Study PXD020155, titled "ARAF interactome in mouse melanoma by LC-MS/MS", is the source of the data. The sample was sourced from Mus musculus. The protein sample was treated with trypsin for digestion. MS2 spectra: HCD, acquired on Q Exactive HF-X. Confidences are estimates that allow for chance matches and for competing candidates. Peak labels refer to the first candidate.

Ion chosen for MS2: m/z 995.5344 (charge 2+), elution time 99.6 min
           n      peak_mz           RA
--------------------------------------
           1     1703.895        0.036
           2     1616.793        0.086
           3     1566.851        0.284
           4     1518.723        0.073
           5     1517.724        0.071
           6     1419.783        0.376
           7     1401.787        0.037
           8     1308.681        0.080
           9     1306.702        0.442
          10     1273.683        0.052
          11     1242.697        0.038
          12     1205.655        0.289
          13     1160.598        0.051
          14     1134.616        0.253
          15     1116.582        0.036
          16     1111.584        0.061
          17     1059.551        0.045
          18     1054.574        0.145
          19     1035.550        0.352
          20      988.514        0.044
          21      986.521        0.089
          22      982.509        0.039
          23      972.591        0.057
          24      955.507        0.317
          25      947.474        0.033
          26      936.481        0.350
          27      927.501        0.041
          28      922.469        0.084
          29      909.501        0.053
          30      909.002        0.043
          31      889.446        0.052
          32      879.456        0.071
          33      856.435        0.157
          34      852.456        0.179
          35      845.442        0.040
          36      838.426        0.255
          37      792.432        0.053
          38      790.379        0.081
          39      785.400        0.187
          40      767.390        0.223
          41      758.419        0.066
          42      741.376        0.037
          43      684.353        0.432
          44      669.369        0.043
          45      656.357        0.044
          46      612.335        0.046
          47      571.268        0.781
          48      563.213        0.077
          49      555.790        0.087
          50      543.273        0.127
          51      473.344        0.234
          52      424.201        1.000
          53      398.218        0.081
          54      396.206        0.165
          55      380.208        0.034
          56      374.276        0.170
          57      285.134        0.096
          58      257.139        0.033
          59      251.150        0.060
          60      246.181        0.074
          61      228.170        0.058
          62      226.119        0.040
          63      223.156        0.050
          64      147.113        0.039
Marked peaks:
147.113 → y1 +K
246.181 → y2 +V
374.276 → y3 +K
473.344 → y4 +V
792.432 → y7 +TCD
879.456 → y8 +S
936.481 → y9 +G
1035.550 → y10 +V
1134.616 → y11 +V
1205.655 → y12 +A
1306.702 → y13 +T
1419.783 → y14 +L
1566.851 → y15 +F
852.456 → y16^2 +H
909.002 → y17^2 +L
424.201 → b3 +[Acetyl]-MLH
571.268 → b4 +F
684.353 → b5 +L
785.400 → b6 +T
856.435 → b7 +A
955.507 → b8 +V
1054.574 → b9 +V
1517.724 → b14
922.469 → b17^2 +VKV
228.170 → y2-H2O
1401.787 → y14-H2O
767.390 → b6-H2O
838.426 → b7-H2O
396.206 → a3
543.273 → a4
656.357 → a5
986.521 → prec-H2O^2
223.156 → internal LH-CO
251.150 → internal LH
257.139 → internal HF-CO
285.134 → internal HF
398.218 → internal LHF
909.501 → y17^2+i
1518.723 → b14+i
Suggested sequence: [Acetyl]-MLHFLTAVVGSTCDVKVK, probability 0.90
Modified residues: acetylation on the N-terminus; Molecular formula: C89H148N22O25S2; Theoretical neutral mass: 1989.0427 Da; Precursor mass error: +5.8 ppm; Explained intensity: 86%; Bond coverage: 15 of 17; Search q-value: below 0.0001; Source protein: Ataxin-2-like protein (Atxn2l, Q7TQH0); Protein's organism: Mus musculus; Observed mass: 1989.054 Da; Order taken from the database: T12-D14